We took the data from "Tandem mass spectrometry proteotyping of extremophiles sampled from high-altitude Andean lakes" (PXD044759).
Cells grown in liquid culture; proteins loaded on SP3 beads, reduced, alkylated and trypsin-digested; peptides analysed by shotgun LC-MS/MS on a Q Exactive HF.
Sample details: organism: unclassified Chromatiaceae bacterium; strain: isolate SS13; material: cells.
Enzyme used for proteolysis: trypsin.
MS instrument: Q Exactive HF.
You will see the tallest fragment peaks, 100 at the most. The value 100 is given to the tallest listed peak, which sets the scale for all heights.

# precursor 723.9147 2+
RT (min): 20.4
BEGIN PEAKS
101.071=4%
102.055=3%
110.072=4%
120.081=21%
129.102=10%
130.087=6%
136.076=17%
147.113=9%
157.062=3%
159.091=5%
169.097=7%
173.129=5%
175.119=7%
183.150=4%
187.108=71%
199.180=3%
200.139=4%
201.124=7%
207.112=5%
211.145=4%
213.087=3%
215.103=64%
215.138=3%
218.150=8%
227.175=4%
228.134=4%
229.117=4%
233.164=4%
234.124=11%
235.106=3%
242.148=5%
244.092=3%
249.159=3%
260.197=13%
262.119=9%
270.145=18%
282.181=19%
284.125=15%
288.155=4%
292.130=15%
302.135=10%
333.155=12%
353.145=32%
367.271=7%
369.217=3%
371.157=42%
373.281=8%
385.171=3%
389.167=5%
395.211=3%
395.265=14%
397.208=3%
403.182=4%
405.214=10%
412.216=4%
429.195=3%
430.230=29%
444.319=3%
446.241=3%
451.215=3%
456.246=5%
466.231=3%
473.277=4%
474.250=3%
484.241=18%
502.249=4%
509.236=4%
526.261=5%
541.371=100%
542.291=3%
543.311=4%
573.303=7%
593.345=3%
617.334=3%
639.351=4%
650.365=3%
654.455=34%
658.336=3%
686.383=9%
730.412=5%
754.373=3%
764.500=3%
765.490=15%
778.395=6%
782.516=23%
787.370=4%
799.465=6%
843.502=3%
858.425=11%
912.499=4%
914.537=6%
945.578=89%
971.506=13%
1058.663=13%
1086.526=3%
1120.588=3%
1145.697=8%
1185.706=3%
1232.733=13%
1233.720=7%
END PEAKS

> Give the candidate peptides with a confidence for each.
DVSSIYQIPALLK
Certainty: 99%

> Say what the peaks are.
| m/z | ion |
|---|---|
| 147.113 | y_1 |
| 260.197 | y_2 |
| 373.281 | y_3 |
| 444.319 | y_4 |
| 541.371 | y_5 |
| 654.455 | y_6 |
| 782.516 | y_7 |
| 945.578 | y_8 |
| 1058.663 | y_9 |
| 1145.697 | y_10 |
| 1232.733 | y_11 |
| 215.103 | b_2 |
| 302.135 | b_3 |
| 389.167 | b_4 |
| 502.249 | b_5 |
| 129.102 | y_1-H2O |
| 130.087 | y_1-NH3 |
| 765.490 | y_7-NH3 |
| 284.125 | b_3-H2O |
| 371.157 | b_4-H2O |
| 484.241 | b_5-H2O |
| 187.108 | a_2 |
| 169.097 | internal PA |
| 173.129 | internal SI-CO |
| 183.150 | internal IP-CO |
| 199.180 | internal LL-CO |
| 201.124 | internal SI |
| 211.145 | internal IP |
| 227.175 | internal LL |
| 242.148 | internal QI |
| 270.145 | internal SSI-H2O |
| 282.181 | internal IPA |
| 288.155 | internal SSI |
| 292.130 | internal YQ |
| 395.265 | internal IPAL |
| 405.214 | internal IYQ |
| 101.071 | imm(Q) |
| 136.076 | imm(Y) |

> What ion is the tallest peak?
Assignment for m/z 541.371: y_5, i.e. the last 5 residues (PALLK), charge 1+.

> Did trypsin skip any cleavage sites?
No missed sites.